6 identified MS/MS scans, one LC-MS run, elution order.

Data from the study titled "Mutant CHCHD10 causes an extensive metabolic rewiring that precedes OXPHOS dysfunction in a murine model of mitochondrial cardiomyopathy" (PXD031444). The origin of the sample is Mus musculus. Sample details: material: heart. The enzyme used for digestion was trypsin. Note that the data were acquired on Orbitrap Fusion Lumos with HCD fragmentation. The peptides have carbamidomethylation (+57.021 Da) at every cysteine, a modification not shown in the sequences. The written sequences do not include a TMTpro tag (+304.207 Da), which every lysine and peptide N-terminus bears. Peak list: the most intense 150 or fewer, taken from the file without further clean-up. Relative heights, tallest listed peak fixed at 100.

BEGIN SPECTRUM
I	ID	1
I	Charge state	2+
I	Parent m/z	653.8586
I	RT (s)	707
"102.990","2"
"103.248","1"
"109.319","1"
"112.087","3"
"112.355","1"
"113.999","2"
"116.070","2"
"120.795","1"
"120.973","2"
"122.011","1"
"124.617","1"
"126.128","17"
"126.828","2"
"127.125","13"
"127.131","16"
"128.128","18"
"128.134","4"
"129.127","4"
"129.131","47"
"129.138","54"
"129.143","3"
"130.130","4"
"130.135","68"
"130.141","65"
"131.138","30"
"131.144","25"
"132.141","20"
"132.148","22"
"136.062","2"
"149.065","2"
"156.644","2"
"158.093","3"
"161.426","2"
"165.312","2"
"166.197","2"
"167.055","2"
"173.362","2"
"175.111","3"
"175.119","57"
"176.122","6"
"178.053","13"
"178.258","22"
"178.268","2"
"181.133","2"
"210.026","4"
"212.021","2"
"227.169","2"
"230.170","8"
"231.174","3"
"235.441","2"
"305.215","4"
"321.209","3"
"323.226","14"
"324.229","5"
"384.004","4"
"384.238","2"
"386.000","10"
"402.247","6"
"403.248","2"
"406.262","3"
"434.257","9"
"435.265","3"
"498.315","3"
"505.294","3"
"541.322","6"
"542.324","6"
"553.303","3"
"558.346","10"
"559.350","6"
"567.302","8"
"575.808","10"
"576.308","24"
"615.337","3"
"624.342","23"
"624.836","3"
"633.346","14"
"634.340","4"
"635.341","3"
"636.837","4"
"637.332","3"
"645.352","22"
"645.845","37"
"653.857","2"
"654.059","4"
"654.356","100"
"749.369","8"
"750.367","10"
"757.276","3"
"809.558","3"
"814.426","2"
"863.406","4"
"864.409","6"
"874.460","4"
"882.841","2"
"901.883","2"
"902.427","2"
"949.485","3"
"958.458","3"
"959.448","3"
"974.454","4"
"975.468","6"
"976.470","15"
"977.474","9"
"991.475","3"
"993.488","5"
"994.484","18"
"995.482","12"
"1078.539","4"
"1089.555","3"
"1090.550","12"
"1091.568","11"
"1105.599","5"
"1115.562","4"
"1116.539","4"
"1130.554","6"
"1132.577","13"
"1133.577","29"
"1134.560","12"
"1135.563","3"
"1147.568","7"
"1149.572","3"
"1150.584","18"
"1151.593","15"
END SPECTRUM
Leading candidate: EAEDNLRR
Match confidence: 0.98
Molecular formula: C47[13C]7H92N16[15N]2O19 | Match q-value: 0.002 | Organism: Mus musculus
Assignments: R-NH3 immonium at 112.087, tag reporter at 126.128, tag reporter at 127.125, tag reporter at 127.131, tag reporter at 128.128, tag reporter at 128.134, tag reporter at 129.127, tag reporter at 129.131, tag reporter at 129.138, tag reporter at 129.143, tag reporter at 130.130, tag reporter at 130.135, tag reporter at 130.141, tag reporter at 131.138, tag reporter at 131.144, tag reporter at 132.141, tag reporter at 132.148, y1-NH3 at 158.093, y1 at 175.119, y1 iso1 at 176.122, intact tag at 305.215, NLR internal at 384.238, a1 at 406.262, b1 at 434.257, b2 at 505.294, y4-NH3 at 541.322, y4 at 558.346, y4 iso1 at 559.350, b3 at 634.340, b3 iso1 at 635.341, prec++ at 653.857, b4 at 749.369, b5 at 863.406, b7-NH3 at 1115.562

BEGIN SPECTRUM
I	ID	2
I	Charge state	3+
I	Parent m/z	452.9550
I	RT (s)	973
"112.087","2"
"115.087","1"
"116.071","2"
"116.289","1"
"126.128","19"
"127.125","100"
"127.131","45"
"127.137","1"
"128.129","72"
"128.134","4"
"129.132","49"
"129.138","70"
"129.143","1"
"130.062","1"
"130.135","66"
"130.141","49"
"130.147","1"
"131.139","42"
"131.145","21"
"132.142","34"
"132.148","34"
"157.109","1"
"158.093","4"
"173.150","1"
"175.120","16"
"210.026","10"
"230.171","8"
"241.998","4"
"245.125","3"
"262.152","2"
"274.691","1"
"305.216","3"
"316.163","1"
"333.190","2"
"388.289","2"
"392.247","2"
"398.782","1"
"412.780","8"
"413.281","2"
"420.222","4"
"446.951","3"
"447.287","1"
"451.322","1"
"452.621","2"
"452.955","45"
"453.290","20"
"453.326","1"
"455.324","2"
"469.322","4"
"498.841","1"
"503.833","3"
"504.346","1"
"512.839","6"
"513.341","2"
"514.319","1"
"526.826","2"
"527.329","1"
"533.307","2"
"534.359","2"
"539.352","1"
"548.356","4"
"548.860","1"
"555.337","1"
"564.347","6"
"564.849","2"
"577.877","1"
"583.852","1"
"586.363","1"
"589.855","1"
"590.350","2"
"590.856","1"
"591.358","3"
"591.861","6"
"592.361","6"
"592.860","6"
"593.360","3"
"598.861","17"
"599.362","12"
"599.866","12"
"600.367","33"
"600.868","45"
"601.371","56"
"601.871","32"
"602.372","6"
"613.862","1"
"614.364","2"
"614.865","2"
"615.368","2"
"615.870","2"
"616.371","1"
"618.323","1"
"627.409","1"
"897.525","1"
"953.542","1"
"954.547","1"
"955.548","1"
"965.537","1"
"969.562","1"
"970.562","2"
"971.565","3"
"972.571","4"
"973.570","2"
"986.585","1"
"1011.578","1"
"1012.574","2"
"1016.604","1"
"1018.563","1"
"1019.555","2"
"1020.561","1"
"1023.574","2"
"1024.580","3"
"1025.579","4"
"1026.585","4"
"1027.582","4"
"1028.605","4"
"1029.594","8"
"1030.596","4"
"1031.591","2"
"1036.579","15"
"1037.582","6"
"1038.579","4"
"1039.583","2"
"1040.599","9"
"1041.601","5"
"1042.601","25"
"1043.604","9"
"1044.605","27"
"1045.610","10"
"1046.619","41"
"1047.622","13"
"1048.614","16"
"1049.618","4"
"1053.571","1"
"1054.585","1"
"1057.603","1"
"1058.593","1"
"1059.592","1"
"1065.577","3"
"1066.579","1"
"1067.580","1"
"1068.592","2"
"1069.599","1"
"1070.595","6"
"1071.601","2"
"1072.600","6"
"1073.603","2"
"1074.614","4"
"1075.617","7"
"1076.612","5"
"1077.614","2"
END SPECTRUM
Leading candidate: SKISASR
Match confidence: 0.90
Molecular formula: C46[13C]14H107N13[15N]4O17 | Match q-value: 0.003 | Organism: Mus musculus
Assignments: R-NH3 immonium at 112.087, tag reporter at 126.128, tag reporter at 127.125, tag reporter at 127.131, tag reporter at 127.137, tag reporter at 128.129, tag reporter at 128.134, tag reporter at 129.132, tag reporter at 129.138, tag reporter at 129.143, tag reporter at 130.135, tag reporter at 130.141, tag reporter at 130.147, tag reporter at 131.139, tag reporter at 131.145, tag reporter at 132.142, tag reporter at 132.148, y1-H2O at 157.109, y1-NH3 at 158.093, y1 at 175.120, y2-NH3 at 245.125, y2 at 262.152, intact tag at 305.216, y3-NH3 at 316.163, y3 at 333.190, b1 at 392.247, b2++ at 412.780, b2++ iso1 at 413.281, y4 at 420.222, prec-H2O+++ at 446.951, prec-H2O+++ iso1 at 447.287, prec+++ at 452.955, prec+++ iso1 at 453.290, b3++ at 469.322, b4-H2O++ at 503.833, b4++ at 512.839, b4++ iso1 at 513.341, y5 at 533.307, b5-H2O++ at 539.352, b5++ at 548.356, b5++ iso1 at 548.860

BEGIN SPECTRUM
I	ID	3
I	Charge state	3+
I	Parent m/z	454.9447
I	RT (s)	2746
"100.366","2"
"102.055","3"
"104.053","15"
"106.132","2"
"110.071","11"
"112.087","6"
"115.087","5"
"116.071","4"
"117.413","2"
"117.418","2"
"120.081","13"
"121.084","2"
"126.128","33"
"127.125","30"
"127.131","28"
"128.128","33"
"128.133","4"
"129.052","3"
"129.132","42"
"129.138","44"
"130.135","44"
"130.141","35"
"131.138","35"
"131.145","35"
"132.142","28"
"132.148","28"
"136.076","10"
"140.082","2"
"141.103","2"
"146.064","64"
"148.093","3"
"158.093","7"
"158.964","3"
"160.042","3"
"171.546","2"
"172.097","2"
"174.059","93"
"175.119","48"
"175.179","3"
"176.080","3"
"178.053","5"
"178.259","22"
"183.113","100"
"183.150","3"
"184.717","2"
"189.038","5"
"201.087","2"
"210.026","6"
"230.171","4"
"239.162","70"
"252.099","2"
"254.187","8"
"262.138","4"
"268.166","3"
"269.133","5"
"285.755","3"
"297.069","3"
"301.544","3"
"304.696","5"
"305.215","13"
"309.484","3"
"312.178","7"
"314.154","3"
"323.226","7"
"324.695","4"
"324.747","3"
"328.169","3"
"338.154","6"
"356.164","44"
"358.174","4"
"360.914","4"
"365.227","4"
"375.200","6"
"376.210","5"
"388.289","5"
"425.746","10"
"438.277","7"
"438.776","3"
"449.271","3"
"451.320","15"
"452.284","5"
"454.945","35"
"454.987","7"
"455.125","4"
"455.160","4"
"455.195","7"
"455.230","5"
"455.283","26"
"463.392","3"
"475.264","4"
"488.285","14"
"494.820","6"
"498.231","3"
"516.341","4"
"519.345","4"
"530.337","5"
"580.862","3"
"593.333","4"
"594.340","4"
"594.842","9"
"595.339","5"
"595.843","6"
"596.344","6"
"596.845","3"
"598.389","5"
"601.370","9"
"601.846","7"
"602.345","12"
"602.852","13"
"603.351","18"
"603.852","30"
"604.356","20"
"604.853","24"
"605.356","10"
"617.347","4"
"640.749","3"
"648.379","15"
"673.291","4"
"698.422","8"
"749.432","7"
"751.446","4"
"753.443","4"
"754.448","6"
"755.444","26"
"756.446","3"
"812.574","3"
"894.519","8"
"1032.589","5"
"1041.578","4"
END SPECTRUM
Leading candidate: FRGPLLAER
Match confidence: 0.99
Molecular formula: C56[13C]7H104N16[15N]2O15 | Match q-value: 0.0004 | Organism: Mus musculus
Assignments: E immonium at 102.055, R-NH3 immonium at 112.087, F immonium at 120.081, F immonium iso1 at 121.084, tag reporter at 126.128, tag reporter at 127.125, tag reporter at 127.131, tag reporter at 128.128, tag reporter at 128.133, tag reporter at 129.132, tag reporter at 129.138, tag reporter at 130.135, tag reporter at 130.141, tag reporter at 131.138, tag reporter at 131.145, tag reporter at 132.142, tag reporter at 132.148, y1-NH3 at 158.093, y1 at 175.119, b2++ at 304.696, intact tag at 305.215, b3-NH3++ at 324.695, y3-NH3 at 358.174, y3 at 375.200, b5++ at 438.277, b5++ iso1 at 438.776, prec-NH3+++ at 449.271, b1 at 452.284, prec+++ at 454.945, y4 at 488.285, b6++ at 494.820, b7++ at 530.337, y5 at 601.370, b3-NH3 at 648.379, y6 at 698.422, y7 at 755.444, y7 iso1 at 756.446, y8-NH3 at 894.519

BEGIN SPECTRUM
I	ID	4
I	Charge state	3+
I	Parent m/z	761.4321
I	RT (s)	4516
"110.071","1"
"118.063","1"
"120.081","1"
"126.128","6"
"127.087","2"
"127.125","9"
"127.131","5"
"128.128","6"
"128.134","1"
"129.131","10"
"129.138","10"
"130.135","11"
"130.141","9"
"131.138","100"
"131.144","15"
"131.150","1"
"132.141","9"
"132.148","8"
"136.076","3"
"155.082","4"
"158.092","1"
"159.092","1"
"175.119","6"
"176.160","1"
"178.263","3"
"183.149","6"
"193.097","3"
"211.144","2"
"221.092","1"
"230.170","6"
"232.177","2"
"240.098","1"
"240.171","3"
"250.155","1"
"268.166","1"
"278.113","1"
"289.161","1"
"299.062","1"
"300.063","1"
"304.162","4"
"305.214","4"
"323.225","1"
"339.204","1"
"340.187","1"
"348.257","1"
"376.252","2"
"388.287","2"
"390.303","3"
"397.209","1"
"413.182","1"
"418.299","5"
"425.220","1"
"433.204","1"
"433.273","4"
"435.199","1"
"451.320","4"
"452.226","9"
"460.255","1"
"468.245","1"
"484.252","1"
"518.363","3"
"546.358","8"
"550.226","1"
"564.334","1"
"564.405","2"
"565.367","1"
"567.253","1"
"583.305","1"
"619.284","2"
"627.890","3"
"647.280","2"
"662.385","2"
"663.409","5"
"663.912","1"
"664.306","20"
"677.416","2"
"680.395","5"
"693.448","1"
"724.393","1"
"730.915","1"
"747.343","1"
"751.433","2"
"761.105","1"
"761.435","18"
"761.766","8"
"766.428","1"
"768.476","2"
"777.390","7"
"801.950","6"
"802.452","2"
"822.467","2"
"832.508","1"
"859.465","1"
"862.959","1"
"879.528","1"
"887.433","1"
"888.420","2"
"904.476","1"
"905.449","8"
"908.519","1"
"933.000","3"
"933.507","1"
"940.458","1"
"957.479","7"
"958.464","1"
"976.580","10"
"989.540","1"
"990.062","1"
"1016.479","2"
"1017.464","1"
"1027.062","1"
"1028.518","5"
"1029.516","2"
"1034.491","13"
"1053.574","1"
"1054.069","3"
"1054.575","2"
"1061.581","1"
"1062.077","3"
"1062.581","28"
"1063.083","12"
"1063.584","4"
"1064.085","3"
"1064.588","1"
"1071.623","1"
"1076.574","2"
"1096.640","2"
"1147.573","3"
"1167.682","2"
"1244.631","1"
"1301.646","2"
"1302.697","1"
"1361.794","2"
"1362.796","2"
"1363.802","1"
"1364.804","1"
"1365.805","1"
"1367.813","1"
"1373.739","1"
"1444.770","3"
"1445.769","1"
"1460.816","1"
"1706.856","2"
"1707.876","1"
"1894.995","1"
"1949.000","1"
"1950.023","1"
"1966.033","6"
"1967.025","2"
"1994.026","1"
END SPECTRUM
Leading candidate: IFDAAKAPIQWEER
Match confidence: 0.99
Molecular formula: C93[13C]14H166N22[15N]4O28 | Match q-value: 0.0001 | Organism: Mus musculus
Assignments: F immonium at 120.081, tag reporter at 126.128, tag reporter at 127.125, tag reporter at 127.131, tag reporter at 128.128, tag reporter at 128.134, tag reporter at 129.131, tag reporter at 129.138, tag reporter at 130.135, tag reporter at 130.141, tag reporter at 131.138, tag reporter at 131.144, tag reporter at 131.150, tag reporter at 132.141, tag reporter at 132.148, y1-NH3 at 158.092, W immonium at 159.092, y1 at 175.119, y2 at 304.162, intact tag at 305.214, PIQ internal at 339.204, a1 at 390.303, b1 at 418.299, y3 at 433.204, b2 at 565.367, y4 at 619.284, b6++ at 627.890, b3-H2O at 662.385, b7++ at 663.409, b7++ iso1 at 663.912, b3 at 680.395, y9++ at 730.915, y5 at 747.343, b4 at 751.433, prec+++ at 761.435, prec+++ iso1 at 761.766, y10++ at 766.428, b9++ at 768.476, y11++ at 801.950, y11++ iso1 at 802.452, b5 at 822.467, b10++ at 832.508, y12++ at 859.465, y13++ at 933.000, y13++ iso1 at 933.507, y7-NH3 at 940.458, y7 at 957.479, b12++ at 990.062, y8 at 1028.518, y8 iso1 at 1029.516, y9 at 1460.816

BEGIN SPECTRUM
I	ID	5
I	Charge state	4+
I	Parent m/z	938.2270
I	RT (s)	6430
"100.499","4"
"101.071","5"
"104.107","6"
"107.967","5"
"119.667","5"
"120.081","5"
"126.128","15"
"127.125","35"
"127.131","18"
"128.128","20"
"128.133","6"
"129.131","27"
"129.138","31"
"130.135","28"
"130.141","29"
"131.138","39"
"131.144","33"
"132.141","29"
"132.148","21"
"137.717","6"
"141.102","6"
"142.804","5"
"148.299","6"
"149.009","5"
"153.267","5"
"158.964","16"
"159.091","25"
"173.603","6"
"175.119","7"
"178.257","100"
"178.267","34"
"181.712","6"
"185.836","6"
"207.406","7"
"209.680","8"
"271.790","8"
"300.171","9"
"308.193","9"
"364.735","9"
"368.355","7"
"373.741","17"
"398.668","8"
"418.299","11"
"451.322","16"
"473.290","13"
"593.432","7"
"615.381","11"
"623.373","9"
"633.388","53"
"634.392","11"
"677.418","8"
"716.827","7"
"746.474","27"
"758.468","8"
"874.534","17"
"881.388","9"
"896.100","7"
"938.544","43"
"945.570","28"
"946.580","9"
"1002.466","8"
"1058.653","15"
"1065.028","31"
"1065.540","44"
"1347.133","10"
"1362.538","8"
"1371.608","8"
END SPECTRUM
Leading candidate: INTLQAIWMMDPKDISEFQHEEFYR
Match confidence: 0.90
Molecular formula: C158[13C]14H259N37[15N]4O48S2 | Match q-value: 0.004 | Organism: Mus musculus
Assignments: Q immonium at 101.071, F immonium at 120.081, tag reporter at 126.128, tag reporter at 127.125, tag reporter at 127.131, tag reporter at 128.128, tag reporter at 128.133, tag reporter at 129.131, tag reporter at 129.138, tag reporter at 130.135, tag reporter at 130.141, tag reporter at 131.138, tag reporter at 131.144, tag reporter at 132.141, tag reporter at 132.148, W immonium at 159.091, y1 at 175.119, b1 at 418.299, b3-H2O at 615.381, b3 at 633.388, b3 iso1 at 634.392, b4 at 746.474, b5 at 874.534, b6 at 945.570, b6 iso1 at 946.580, b7 at 1058.653, y14++ at 1065.028, y10 at 1371.608

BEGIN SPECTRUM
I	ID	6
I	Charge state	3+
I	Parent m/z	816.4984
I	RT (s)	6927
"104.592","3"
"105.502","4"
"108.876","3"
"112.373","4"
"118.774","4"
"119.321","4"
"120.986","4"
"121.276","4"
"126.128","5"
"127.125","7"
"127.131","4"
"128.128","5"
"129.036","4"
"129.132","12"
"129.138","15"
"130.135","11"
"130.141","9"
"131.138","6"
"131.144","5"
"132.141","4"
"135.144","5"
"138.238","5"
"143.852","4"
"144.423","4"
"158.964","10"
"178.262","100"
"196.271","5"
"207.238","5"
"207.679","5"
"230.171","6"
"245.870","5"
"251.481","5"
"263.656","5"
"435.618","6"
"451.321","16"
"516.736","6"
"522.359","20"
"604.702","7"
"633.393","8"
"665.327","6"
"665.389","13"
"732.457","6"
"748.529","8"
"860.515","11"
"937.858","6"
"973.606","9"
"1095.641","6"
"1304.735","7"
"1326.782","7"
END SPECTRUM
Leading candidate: LGTGVQLENLQELLLAK
Match confidence: 0.90
Molecular formula: C98[13C]14H193N23[15N]4O32 | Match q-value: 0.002 | Organism: Mus musculus
Assignments: tag reporter at 126.128, tag reporter at 127.125, tag reporter at 127.131, tag reporter at 128.128, tag reporter at 129.132, tag reporter at 129.138, tag reporter at 130.135, tag reporter at 130.141, tag reporter at 131.138, tag reporter at 131.144, tag reporter at 132.141, tag reporter at 135.144, y1 at 451.321, y2 at 522.359, b4 at 633.393, b5 at 732.457, y4 at 748.529, b6 at 860.515, b7 at 973.606